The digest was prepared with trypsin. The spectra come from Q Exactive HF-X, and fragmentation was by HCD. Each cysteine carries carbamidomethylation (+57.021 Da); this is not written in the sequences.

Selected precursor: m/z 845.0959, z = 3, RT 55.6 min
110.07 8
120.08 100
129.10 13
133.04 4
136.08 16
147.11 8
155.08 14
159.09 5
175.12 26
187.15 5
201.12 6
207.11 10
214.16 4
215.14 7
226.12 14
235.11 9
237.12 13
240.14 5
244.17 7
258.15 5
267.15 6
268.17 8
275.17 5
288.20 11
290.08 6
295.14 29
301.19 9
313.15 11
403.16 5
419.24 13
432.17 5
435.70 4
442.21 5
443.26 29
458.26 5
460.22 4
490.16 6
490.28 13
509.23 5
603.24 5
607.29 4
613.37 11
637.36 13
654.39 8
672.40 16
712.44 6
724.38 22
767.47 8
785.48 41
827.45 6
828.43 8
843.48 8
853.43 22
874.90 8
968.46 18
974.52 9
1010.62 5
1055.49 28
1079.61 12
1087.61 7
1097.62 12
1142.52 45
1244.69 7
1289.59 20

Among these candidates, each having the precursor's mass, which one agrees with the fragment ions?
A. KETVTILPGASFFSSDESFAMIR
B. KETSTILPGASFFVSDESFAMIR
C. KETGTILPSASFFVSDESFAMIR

Choose A, KETVTILPGASFFSSDESFAMIR.

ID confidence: 0.99
Fragment matches:
mz,ion
175.12,y1
288.20,y2
419.24,y3
490.28,y4
637.36,y5
724.38,y6
853.43,y7
968.46,y8
1055.49,y9
1142.52,y10
1289.59,y11
874.90,y16^2
258.15,b2
458.26,b4
672.40,b6
785.48,b7
1097.62,b11
1244.69,b12
240.14,b2-H2O
654.39,b6-H2O
767.47,b7-H2O
1079.61,b11-H2O
155.08,int(PG)
187.15,int(TI-CO)
201.12,int(TV)
207.11,int(SF-CO)
215.14,int(TI)
226.12,int(PGA)
235.11,int(SF)
268.17,int(LPG)
313.15,int(PGAS)
460.22,int(PGASF)
607.29,int(PGASFF)
120.08,imm(F)